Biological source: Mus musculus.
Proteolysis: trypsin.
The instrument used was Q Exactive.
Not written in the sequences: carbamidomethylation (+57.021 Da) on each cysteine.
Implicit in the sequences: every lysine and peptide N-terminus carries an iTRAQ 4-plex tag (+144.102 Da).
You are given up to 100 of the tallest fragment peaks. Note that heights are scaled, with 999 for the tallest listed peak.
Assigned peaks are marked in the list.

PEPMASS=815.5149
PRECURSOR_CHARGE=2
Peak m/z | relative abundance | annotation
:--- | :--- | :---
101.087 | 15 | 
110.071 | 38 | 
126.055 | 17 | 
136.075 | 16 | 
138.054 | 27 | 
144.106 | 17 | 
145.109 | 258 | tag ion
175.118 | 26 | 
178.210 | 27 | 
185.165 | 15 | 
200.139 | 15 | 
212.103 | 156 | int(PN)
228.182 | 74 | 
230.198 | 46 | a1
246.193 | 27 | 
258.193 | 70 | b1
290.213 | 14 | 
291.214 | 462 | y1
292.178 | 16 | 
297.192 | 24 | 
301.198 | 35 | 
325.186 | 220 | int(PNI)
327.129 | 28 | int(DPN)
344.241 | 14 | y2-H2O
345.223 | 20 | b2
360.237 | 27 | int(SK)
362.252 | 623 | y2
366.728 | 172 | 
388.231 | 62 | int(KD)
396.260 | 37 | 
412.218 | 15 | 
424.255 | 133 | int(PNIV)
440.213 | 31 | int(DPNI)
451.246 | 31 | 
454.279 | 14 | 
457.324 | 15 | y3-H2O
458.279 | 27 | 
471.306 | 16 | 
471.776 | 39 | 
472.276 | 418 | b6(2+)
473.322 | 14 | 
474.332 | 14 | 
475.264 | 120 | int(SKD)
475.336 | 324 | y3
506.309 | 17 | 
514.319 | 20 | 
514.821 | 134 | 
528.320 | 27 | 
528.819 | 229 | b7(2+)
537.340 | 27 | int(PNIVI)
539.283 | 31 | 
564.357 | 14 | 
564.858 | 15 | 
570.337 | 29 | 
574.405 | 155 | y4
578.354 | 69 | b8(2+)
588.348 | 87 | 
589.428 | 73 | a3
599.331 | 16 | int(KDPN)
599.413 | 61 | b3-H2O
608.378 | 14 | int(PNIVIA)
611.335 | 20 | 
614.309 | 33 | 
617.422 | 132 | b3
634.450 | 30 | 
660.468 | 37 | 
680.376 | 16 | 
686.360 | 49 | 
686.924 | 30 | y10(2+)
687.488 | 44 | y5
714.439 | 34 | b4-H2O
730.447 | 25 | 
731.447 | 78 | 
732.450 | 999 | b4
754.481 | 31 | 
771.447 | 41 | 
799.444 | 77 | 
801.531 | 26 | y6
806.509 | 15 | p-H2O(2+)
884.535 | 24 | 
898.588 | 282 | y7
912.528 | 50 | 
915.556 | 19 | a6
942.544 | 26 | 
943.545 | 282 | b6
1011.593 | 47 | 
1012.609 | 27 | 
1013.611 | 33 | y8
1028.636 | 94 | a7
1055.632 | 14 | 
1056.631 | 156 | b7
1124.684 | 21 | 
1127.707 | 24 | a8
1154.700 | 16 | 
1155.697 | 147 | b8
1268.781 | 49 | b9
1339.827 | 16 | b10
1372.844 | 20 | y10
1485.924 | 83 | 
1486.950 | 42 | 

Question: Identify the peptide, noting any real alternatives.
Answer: LSKDPNIVIAK - 0.99

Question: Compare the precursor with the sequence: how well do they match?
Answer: Using the theoretical m/z of 815.5168, one obtains an error of -2.3 ppm.

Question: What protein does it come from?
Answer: Protein disulfide-isomerase A3 (Pdia3, P27773), residues 423 to 433.

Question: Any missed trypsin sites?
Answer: The sequence shows 1: after K3.

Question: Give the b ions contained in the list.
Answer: b1, b2, b3, b4, b6, b7, b8, b9 and b10.